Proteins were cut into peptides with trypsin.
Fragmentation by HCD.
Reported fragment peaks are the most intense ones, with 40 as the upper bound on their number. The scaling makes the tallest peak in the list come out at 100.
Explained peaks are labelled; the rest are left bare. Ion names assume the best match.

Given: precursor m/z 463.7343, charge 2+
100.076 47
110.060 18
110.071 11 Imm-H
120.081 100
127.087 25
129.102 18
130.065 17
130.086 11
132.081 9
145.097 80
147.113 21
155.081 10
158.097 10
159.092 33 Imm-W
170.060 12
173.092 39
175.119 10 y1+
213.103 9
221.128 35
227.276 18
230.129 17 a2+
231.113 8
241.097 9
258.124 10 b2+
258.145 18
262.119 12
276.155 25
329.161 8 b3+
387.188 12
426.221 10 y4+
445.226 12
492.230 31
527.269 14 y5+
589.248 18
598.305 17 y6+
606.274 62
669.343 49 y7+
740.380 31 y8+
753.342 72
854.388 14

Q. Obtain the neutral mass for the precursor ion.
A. With 1.00728 as the proton mass, (m/z − 1.00728) × 2 = 925.454 Da.

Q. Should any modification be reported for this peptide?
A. No.

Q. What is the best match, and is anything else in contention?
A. WAAATGGHR
ID confidence: 99%
Alternatives: none

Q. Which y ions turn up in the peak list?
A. y1, y4, y5, y6, y7 and y8.

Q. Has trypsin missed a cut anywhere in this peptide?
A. None present.

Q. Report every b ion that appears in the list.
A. b2 and b3.